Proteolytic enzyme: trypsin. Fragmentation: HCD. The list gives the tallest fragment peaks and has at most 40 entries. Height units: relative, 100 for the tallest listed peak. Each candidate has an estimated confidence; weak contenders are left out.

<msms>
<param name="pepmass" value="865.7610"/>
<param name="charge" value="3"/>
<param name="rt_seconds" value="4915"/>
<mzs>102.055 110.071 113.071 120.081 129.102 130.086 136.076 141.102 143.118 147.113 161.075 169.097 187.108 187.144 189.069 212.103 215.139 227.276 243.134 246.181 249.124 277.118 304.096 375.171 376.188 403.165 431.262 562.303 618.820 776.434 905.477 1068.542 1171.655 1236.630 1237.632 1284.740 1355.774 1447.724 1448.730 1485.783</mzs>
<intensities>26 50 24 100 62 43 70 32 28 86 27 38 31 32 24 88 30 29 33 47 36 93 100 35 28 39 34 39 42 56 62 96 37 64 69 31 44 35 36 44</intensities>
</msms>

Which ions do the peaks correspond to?
147.11 = y1; 246.18 = y2; 431.26 = y4; 562.30 = y5; 776.43 = y7; 905.48 = y8; 1068.54 = y9; 1236.63 = y11; 618.82 = y11^2; 1447.72 = y13; 189.07 = b2; 304.10 = b3; 403.17 = b4; 129.10 = y1-H2O; 130.09 = y1-NH3; 161.08 = a2; 375.17 = a4; 141.10 = int(PA-CO); 169.10 = int(PA); 187.14 = int(TL-CO); 212.10 = int(PN); 215.14 = int(TL); 243.13 = int(LE); 249.12 = int(EF-CO); 277.12 = int(EF); 102.06 = E immonium; 120.08 = F immonium; 136.08 = Y immonium; 1237.63 = y11 M+1; 1448.73 = y13 M+1

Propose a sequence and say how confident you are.
GMDVLEFGGIEPNPAYETLMNAVK
Confidence in the match: probable

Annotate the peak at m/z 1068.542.
The peak at m/z 1068.542 is assigned to y9, which represents the last 9 residues (YETLMNAVK), charge 1+.

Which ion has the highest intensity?
m/z 304.096 is identified as b3, representing the first 3 residues (GMD), charge 1+.

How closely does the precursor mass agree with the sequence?
The error is +8.3 ppm relative to the theoretical m/z of 865.7538.